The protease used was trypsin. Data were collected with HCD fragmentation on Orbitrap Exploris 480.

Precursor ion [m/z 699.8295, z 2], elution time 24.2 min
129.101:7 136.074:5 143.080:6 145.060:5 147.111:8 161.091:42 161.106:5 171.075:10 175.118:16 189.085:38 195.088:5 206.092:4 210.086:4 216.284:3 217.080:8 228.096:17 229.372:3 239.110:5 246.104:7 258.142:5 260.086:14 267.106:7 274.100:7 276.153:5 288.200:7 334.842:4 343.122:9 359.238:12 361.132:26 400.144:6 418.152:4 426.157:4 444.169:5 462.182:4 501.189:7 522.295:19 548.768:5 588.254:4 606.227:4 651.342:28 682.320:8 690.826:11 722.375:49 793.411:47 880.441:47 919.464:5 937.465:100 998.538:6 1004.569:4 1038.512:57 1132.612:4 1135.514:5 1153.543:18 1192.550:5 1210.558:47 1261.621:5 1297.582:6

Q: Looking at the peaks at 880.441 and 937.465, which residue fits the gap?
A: Here the gap is 57.024, a match for glycine (G) with its residue mass of 57.021.

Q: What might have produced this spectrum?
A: TSGDTGSAAEYALR, probability 0.99

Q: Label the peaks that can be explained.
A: 175.118 = y1, 288.200 = y2, 359.238 = y3, 522.295 = y4, 651.342 = y5, 722.375 = y6, 793.411 = y7, 880.441 = y8, 937.465 = y9, 1038.512 = y10, 1153.543 = y11, 1210.558 = y12, 1297.582 = y13, 189.085 = b2, 246.104 = b3, 361.132 = b4, 462.182 = b5, 606.227 = b7, 919.464 = y9-18, 1135.514 = y11-18, 1192.550 = y12-18, 171.075 = b2-18, 228.096 = b3-18, 343.122 = b4-18, 444.169 = b5-18, 501.189 = b6-18, 161.091 = a2, 690.826 = p-18(2+), 143.080 = internal AA, 145.060 = internal SG, 217.080 = internal DT, 260.086 = internal SGD, 274.100 = internal GDT, 136.074 = Y immonium

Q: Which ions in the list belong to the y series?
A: y1, y2, y3, y4, y5, y6, y7, y8, y9, y10, y11, y12 and y13.

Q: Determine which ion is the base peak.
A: At m/z 937.465: y9, corresponding to the last 9 residues (GSAAEYALR), charge 1+.

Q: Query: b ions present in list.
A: b2, b3, b4, b5 and b7.

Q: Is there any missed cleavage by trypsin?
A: Count: 0.